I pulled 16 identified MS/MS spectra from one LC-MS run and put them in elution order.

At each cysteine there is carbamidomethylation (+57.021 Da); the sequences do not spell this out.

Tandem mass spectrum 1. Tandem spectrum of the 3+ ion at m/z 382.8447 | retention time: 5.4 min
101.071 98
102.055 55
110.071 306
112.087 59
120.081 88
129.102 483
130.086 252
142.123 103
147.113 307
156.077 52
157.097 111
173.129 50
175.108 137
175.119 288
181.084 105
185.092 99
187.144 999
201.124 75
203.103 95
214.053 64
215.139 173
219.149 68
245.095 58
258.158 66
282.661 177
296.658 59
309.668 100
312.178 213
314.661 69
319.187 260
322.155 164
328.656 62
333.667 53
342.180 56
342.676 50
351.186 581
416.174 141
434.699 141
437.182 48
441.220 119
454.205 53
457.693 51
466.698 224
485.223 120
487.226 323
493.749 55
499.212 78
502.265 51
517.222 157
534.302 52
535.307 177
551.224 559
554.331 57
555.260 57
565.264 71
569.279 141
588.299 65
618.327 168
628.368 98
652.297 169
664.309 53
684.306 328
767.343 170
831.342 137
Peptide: ITTM(ox)DQEHR [0.99]
Matched peaks: {"immonium Q": 101.071, "immonium E": 102.055, "immonium H": 110.071, "immonium R-NH3": 112.087, "y1": 175.119, "a2": 187.144, "b2": 215.139, "y2": 312.178, "y6++": 416.174, "y7-CH4SO++": 434.699, "y3": 441.220, "y7-H2O++": 457.693, "y7++": 466.698, "y8-CH4SO++": 485.223, "y8++": 517.222, "y4": 569.279, "y5": 684.306, "y6-CH4SO": 767.343, "y6": 831.342}

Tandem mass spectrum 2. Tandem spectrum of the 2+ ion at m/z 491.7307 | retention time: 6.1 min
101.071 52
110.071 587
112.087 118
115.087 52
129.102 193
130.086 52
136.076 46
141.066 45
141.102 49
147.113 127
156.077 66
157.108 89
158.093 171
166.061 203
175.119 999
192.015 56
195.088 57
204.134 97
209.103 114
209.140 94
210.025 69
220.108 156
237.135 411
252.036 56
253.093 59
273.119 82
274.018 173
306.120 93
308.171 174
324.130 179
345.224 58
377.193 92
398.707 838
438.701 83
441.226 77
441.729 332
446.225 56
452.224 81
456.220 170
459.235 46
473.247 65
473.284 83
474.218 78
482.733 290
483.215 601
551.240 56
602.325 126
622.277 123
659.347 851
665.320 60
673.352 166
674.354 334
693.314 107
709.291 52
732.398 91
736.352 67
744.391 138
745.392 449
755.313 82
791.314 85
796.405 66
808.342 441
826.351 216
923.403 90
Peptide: RACYAADR [0.99]
Matched peaks: {"immonium R-NH3": 112.087, "immonium Y": 136.076, "y1-H2O": 157.108, "y1-NH3": 158.093, "y1": 175.119, "y2-NH3": 273.119, "parent-NH3++": 483.215, "b4": 551.240, "b5": 622.277, "a6": 665.320, "b6": 693.314, "y6": 755.313, "b7-NH3": 791.314, "b7": 808.342, "y7": 826.351}

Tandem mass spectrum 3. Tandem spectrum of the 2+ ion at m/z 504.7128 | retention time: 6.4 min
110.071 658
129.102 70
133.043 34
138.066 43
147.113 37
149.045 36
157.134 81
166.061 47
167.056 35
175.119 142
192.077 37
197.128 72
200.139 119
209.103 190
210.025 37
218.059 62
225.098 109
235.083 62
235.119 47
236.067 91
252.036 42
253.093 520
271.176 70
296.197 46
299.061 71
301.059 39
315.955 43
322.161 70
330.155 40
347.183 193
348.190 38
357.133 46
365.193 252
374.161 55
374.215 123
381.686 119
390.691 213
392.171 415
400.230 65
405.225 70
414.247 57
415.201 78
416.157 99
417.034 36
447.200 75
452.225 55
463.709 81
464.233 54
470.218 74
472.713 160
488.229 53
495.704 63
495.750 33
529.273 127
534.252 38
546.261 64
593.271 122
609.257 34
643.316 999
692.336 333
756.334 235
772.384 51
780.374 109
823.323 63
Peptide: DHYEAAM(ox)R [0.99]
Matched peaks: {"immonium H": 110.071, "y1": 175.119, "a2": 225.098, "b2-H2O": 235.083, "b2": 253.093, "y4-CH4SO": 400.230, "y7-CH4SO++": 415.201, "b3": 416.157, "y7++": 447.200, "y4": 464.233, "parent-CH4SO++": 472.713, "parent-H2O++": 495.704, "y5-CH4SO": 529.273, "y5": 593.271, "y6-CH4SO": 692.336, "y6": 756.334}

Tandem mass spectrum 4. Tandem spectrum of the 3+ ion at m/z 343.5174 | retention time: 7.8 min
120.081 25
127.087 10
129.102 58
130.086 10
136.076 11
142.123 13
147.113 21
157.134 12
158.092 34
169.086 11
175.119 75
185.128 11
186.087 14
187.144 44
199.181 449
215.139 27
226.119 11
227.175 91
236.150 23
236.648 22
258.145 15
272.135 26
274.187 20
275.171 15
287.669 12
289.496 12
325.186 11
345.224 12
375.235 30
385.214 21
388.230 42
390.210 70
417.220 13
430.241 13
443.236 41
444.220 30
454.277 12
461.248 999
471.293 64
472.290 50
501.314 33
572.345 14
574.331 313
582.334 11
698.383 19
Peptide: SDKPEPTVR [0.90]
Matched peaks: {"y1-NH3": 158.092, "y1": 175.119, "y4++": 236.648, "y2": 274.187, "y3": 375.235, "y4-H2O": 454.277, "y4": 472.290, "y6": 698.383}

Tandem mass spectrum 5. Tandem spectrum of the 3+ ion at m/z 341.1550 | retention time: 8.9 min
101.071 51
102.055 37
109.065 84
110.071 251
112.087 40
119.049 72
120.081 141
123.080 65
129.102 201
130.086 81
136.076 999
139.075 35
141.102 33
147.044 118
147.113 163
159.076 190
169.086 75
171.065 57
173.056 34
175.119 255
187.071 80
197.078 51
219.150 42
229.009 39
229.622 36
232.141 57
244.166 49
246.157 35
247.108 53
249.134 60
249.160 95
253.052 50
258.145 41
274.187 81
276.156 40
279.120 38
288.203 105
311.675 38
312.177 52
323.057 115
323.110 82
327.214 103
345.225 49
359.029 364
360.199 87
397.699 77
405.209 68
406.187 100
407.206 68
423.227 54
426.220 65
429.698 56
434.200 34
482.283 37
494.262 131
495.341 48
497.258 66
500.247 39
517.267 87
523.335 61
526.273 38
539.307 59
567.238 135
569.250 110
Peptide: YGDM(ox)INHR [0.98]
Matched peaks: {"immonium H": 110.071, "immonium R-NH3": 112.087, "immonium Y": 136.076, "y1": 175.119, "y2": 312.177, "y7-CH4SO++": 397.699, "y3": 426.220, "y7++": 429.698, "y4": 539.307}
Probable co-eluting peptide: RGLPVHGQR, 3+, precursor 340.53. Ions: b3 327.214, y3 360.199, y4 497.258, b5 523.335

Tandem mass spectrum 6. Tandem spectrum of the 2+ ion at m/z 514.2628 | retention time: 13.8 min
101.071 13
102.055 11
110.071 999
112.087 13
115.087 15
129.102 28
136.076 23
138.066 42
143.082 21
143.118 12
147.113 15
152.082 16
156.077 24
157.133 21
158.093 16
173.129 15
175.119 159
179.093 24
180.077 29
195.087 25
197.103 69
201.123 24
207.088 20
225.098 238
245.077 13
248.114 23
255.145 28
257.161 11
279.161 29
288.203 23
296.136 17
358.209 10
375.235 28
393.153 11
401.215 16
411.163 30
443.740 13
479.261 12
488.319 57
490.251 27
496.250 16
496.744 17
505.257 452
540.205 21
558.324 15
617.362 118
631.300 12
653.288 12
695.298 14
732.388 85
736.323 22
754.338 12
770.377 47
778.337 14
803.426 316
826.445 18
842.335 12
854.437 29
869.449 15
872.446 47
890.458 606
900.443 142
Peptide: HSADEITVR [0.99]
Matched peaks: {"immonium E": 102.055, "immonium H": 110.071, "immonium R-NH3": 112.087, "y1-NH3": 158.093, "internal TV-CO": 173.129, "y1": 175.119, "a2": 197.103, "internal TV": 201.123, "b2-H2O": 207.088, "b2": 225.098, "internal DE": 245.077, "y2-NH3": 257.161, "b3": 296.136, "y3-NH3": 358.209, "y3": 375.235, "b4-H2O": 393.153, "b4": 411.163, "y4": 488.319, "parent-H2O++": 505.257, "b5": 540.205, "y5": 617.362, "b6": 653.288, "y6": 732.388, "b7-H2O": 736.323, "b7": 754.338, "y7": 803.426, "y8-H2O": 872.446, "y8": 890.458}

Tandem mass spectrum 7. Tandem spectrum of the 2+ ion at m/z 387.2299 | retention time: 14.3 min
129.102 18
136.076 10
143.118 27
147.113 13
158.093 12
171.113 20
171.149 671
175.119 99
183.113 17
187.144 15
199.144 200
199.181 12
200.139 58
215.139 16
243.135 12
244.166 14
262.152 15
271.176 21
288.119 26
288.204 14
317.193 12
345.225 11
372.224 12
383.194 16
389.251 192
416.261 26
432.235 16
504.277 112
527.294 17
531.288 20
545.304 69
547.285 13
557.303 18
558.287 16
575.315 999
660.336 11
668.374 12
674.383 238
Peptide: VVADTIR [0.99]
Matched peaks: {"internal VA-CO": 143.118, "y1-NH3": 158.093, "internal VA": 171.113, "a2": 171.149, "y1": 175.119, "internal TI-CO": 187.144, "b2": 199.144, "internal TI": 215.139, "y2-NH3": 271.176, "internal ADT": 288.119, "y2": 288.204, "y3-NH3": 372.224, "y3": 389.251, "y4": 504.277, "y5-H2O": 557.303, "y5-NH3": 558.287, "y5": 575.315, "y6": 674.383}

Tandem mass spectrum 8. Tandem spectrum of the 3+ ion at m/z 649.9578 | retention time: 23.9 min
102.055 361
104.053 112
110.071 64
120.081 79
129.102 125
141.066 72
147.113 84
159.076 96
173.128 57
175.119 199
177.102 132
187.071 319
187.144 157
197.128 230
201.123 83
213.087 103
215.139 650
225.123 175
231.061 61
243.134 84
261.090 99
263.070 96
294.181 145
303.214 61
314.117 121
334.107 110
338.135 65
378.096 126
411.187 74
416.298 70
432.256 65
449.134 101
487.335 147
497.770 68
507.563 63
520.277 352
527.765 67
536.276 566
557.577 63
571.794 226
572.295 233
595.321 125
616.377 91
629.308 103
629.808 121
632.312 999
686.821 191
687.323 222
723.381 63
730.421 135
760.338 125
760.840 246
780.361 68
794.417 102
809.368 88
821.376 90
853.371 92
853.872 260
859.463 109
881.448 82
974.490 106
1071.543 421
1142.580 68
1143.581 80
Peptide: ELGEM(ox)DDAPDENEALKR [0.99]
Matched peaks: {"a1": 102.055, "immonium M": 104.053, "internal GE-CO": 159.076, "y1": 175.119, "internal GE": 187.071, "internal PD": 213.087, "a2": 215.139, "b2-H2O": 225.123, "internal DD": 231.061, "b2": 243.134, "internal M(ox)D": 263.070, "y2": 303.214, "internal GEM(ox)": 334.107, "internal M(ox)DD": 378.096, "b4-H2O": 411.187, "y3": 416.298, "internal GEM(ox)D": 449.134, "y4": 487.335, "y9-NH3++": 527.765, "y9++": 536.276, "y10++": 571.794, "y10++ 13C": 572.295, "y5": 616.377, "y11++": 629.308, "y11++ 13C": 629.808, "y12++": 686.821, "y12++ 13C": 687.323, "y6": 730.421, "y13++": 760.338, "y15-CH4SO++": 821.376, "y15++": 853.371, "y7": 859.463, "y8": 974.490, "y9": 1071.543, "y10": 1142.580, "y10 13C": 1143.581}

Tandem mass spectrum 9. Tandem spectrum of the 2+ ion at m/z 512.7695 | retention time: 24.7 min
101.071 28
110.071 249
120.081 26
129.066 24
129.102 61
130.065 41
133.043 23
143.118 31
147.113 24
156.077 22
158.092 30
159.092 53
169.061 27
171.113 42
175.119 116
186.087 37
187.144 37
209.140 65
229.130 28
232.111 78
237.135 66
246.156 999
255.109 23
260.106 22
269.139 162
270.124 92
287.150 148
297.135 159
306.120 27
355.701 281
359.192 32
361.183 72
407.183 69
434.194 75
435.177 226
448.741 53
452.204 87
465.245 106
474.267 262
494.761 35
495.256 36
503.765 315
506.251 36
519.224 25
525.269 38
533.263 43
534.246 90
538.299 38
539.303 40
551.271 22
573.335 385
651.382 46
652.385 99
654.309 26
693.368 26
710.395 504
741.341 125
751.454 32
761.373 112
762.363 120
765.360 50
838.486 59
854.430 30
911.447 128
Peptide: QWHVIDAR [0.99]
Matched peaks: {"a1": 101.071, "immonium H": 110.071, "y1-NH3": 158.092, "immonium W": 159.092, "y1": 175.119, "internal HV-CO": 209.140, "y2-NH3": 229.130, "internal HV": 237.135, "y2": 246.156, "a2": 287.150, "b2-H2O": 297.135, "y6++": 355.701, "y3": 361.183, "b3-H2O": 434.194, "b3-NH3": 435.177, "y7++": 448.741, "b3": 452.204, "internal HVID": 465.245, "y4": 474.267, "parent-H2O++": 503.765, "b4-H2O": 533.263, "b4-NH3": 534.246, "b4": 551.271, "y5": 573.335, "y6-NH3": 693.368, "y6": 710.395, "b6-H2O": 761.373, "b6-NH3": 762.363}

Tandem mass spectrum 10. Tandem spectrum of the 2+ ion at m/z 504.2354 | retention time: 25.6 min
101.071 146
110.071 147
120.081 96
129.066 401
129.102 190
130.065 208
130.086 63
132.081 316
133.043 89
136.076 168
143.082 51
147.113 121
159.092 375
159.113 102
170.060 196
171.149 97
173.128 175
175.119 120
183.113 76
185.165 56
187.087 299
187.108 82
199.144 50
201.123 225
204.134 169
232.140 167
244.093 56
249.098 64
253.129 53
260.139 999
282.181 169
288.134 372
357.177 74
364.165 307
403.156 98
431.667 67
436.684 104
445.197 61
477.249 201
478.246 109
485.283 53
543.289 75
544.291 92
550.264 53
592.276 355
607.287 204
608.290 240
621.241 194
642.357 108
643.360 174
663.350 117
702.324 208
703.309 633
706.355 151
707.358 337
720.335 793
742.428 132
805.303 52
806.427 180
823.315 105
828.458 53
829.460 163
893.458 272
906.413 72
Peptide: TWQDLCGK [0.99]
Matched peaks: {"immonium Q": 101.071, "y1-H2O": 129.102, "y1-NH3": 130.086, "immonium C(cam)": 133.043, "y1": 147.113, "immonium W": 159.092, "y2-NH3": 187.108, "y2": 204.134, "internal QD": 244.093, "a2": 260.139, "b2": 288.134, "internal QDL": 357.177, "y3": 364.165, "y7-NH3++": 445.197, "y4": 477.249, "y5": 592.276, "y6-H2O": 702.324, "y6-NH3": 703.309, "y6": 720.335, "y7": 906.413}

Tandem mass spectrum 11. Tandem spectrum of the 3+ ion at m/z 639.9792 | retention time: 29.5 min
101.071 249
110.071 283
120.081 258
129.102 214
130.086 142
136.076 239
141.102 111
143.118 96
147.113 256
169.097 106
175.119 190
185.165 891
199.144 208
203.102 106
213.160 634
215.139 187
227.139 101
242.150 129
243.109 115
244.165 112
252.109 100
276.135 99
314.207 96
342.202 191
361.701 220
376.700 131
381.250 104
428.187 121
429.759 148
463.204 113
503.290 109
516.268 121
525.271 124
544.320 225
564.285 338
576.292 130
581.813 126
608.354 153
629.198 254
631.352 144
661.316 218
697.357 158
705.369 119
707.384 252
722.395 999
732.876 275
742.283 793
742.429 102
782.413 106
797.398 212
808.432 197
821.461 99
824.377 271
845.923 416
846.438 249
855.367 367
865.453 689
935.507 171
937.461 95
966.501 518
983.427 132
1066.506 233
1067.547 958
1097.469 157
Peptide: HNM(ox)DDILQNVPNHNIK [0.99]
Matched peaks: {"immonium Q": 101.071, "immonium H": 110.071, "y1-H2O": 129.102, "y1-NH3": 130.086, "y1": 147.113, "b2": 252.109, "y6++": 361.701, "b7++": 428.187, "internal PNHN": 463.204, "internal PNHNI": 576.292, "b5": 629.198, "y6-NH3": 705.369, "y6": 722.395, "b6": 742.283, "y7": 821.461, "b7": 855.367, "y8": 935.507, "b8": 983.427, "b9": 1097.469}
Probable co-eluting peptide: IVEIYGPESSGK, 2+, precursor 639.83. Ions: b2 213.160, b3 342.202, y7 661.316, y8 824.377, y9 937.461, y10 1066.506

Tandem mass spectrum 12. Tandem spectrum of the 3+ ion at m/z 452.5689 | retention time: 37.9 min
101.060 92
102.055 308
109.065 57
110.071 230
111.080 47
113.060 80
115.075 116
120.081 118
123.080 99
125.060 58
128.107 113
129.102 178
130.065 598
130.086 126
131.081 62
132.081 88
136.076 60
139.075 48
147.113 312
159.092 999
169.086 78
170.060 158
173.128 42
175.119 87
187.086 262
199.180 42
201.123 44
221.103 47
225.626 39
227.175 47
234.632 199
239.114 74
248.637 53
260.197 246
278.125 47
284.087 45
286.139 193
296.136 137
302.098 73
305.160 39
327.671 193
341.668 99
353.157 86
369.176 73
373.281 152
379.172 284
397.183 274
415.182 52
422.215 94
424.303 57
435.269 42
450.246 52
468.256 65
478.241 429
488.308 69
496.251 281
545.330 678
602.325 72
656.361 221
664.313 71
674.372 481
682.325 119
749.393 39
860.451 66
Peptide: SAHTVWEGDLLK [0.99]
Matched peaks: {"immonium E": 102.055, "immonium H": 110.071, "y1-H2O": 129.102, "y1-NH3": 130.086, "a2": 131.081, "y1": 147.113, "immonium W": 159.092, "internal TV-CO": 173.128, "internal LL-CO": 199.180, "internal TV": 201.123, "internal HT-H2O": 221.103, "internal LL": 227.175, "internal HT": 239.114, "y2": 260.197, "b3-H2O": 278.125, "internal EGD-H2O": 284.087, "internal GDL": 286.139, "b3": 296.136, "internal EGD": 302.098, "b6++": 341.668, "y3": 373.281, "b4-H2O": 379.172, "b4": 397.183, "internal EGDL": 415.182, "y7-NH3++": 422.215, "a5": 468.256, "b5-H2O": 478.241, "y4": 488.308, "b5": 496.251, "y5": 545.330, "y6-H2O": 656.361, "b6-H2O": 664.313, "y6": 674.372, "b6": 682.325, "y7": 860.451}

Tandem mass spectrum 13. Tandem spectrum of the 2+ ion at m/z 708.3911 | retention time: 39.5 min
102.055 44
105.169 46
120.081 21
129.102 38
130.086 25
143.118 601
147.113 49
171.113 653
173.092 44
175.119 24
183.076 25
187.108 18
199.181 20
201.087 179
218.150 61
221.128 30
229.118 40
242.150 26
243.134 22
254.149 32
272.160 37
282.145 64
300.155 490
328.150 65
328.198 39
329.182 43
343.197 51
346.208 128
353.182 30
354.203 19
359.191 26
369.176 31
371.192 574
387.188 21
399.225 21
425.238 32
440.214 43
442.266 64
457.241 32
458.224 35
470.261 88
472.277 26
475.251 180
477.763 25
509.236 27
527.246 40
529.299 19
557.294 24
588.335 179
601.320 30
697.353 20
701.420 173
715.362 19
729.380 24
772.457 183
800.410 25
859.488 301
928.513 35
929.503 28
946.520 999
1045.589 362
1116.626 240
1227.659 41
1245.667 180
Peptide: AVEAVSSALLEQAK [0.99]
Matched peaks: {"immonium E": 102.055, "y1-H2O": 129.102, "y1-NH3": 130.086, "a2": 143.118, "y1": 147.113, "b2": 171.113, "internal EA-CO": 173.092, "internal EA-H2O": 183.076, "internal VS": 187.108, "internal EA": 201.087, "y2": 218.150, "internal VE": 229.118, "internal LE": 243.134, "a3": 272.160, "b3-H2O": 282.145, "b3": 300.155, "y3-H2O": 328.198, "y3-NH3": 329.182, "a4": 343.197, "y3": 346.208, "b4-H2O": 353.182, "internal SSAL": 359.191, "b4": 371.192, "internal EAVS": 387.188, "internal VEAV": 399.225, "a5": 442.266, "y4-H2O": 457.241, "y4-NH3": 458.224, "b5": 470.261, "y4": 475.251, "a6": 529.299, "b6": 557.294, "y5": 588.335, "b8-H2O": 697.353, "y6": 701.420, "b8": 715.362, "y7": 772.457, "y8": 859.488, "y9-H2O": 928.513, "y9": 946.520, "y10": 1045.589, "y11": 1116.626, "y12-H2O": 1227.659, "y12": 1245.667}

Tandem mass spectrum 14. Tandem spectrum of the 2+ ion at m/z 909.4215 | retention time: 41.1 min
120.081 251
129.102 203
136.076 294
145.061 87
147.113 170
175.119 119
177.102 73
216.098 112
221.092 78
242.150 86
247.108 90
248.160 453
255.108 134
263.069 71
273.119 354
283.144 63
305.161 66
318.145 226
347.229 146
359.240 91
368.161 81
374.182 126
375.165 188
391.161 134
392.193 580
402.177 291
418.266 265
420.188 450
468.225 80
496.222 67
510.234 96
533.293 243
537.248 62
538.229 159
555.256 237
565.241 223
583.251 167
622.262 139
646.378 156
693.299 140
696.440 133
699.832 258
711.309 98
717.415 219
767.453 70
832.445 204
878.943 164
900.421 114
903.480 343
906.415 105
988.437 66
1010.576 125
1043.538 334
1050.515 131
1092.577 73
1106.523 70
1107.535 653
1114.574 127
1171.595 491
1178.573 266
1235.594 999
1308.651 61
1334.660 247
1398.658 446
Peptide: SGAGFYGAGM(ox)ADALDAVTK [0.99]
Matched peaks: {"immonium F": 120.081, "y1-H2O": 129.102, "immonium Y": 136.076, "b2": 145.061, "y1": 147.113, "b3": 216.098, "internal YG": 221.092, "y2": 248.160, "b4-H2O": 255.108, "b4": 273.119, "y3": 347.229, "internal GFY": 368.161, "a5": 392.193, "b5-H2O": 402.177, "y4": 418.266, "b5": 420.188, "y5": 533.293, "a6": 555.256, "b6-H2O": 565.241, "b6": 583.251, "b7-H2O": 622.262, "y6": 646.378, "b8-H2O": 693.299, "y14++": 699.832, "b8": 711.309, "y7": 717.415, "y8": 832.445, "parent-H2O++": 900.421, "y9": 903.480, "y11-CH4SO": 1043.538, "y10": 1050.515, "y11": 1107.535, "y12-CH4SO": 1114.574, "y13-CH4SO": 1171.595, "y12": 1178.573, "y13": 1235.594, "y14-CH4SO": 1334.660, "y14": 1398.658}

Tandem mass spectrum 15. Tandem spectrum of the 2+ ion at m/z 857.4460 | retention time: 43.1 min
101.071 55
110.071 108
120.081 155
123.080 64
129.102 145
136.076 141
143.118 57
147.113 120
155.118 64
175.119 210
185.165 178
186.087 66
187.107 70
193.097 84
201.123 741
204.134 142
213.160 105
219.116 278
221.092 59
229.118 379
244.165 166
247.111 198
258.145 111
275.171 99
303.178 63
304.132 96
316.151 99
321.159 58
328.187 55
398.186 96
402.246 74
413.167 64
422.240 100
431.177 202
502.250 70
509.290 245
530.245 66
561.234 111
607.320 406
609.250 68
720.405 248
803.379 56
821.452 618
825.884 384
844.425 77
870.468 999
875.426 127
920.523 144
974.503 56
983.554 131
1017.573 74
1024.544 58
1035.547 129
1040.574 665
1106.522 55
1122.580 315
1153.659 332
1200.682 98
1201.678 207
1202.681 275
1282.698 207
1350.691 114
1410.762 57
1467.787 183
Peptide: M(ox)VGQELGLPEEIVQR [0.99]
Matched peaks: {"immonium Q": 101.071, "y1": 175.119, "a2": 219.116, "b2": 247.111, "y2": 303.178, "b3": 304.132, "y3": 402.246, "b5": 561.234, "b8": 844.425, "y7": 870.468, "y8": 983.554, "y9": 1040.574, "y10": 1153.659, "y11": 1282.698, "y12": 1410.762, "y13": 1467.787}

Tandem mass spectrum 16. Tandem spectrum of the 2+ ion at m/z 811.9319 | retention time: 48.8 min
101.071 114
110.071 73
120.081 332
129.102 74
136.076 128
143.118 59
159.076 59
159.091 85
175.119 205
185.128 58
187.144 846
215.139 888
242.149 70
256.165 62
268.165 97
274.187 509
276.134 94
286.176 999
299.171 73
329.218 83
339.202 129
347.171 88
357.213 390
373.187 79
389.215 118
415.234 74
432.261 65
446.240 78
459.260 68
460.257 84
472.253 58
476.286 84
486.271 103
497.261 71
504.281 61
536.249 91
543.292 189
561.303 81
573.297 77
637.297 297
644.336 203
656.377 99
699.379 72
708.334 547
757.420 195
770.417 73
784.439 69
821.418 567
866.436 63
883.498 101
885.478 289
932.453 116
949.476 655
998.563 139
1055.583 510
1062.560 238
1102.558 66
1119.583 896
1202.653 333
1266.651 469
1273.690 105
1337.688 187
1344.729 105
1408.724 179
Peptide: TLAAFGLQLATM(ox)DVR [0.99]
Matched peaks: {"immonium Q": 101.071, "immonium F": 120.081, "y1": 175.119, "internal LA": 185.128, "a2": 187.144, "b2": 215.139, "internal LQ": 242.149, "internal LAA": 256.165, "b3-H2O": 268.165, "y2": 274.187, "internal AFG": 276.134, "b3": 286.176, "internal GLQ": 299.171, "a4": 329.218, "b4-H2O": 339.202, "internal AAFG": 347.171, "b4": 357.213, "y3": 389.215, "internal FGLQ": 446.240, "y4-CH4SO": 472.253, "a5": 476.286, "b5-H2O": 486.271, "b5": 504.281, "y4": 536.249, "b6-H2O": 543.292, "b6": 561.303, "y5-CH4SO": 573.297, "y5": 637.297, "y6-CH4SO": 644.336, "b7-H2O": 656.377, "y6": 708.334, "y7-CH4SO": 757.420, "b8-H2O": 784.439, "y7": 821.418, "y8-CH4SO": 885.478, "y8-NH3": 932.453, "y8": 949.476, "y9-CH4SO": 998.563, "y10-CH4SO": 1055.583, "y9": 1062.560, "y10-NH3": 1102.558, "y10": 1119.583, "y11-CH4SO": 1202.653, "y11": 1266.651, "y12-CH4SO": 1273.690, "y12": 1337.688, "y13-CH4SO": 1344.729, "y13": 1408.724}

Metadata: For digestion, trypsin was used. Measured on Orbitrap Exploris 480 (HCD).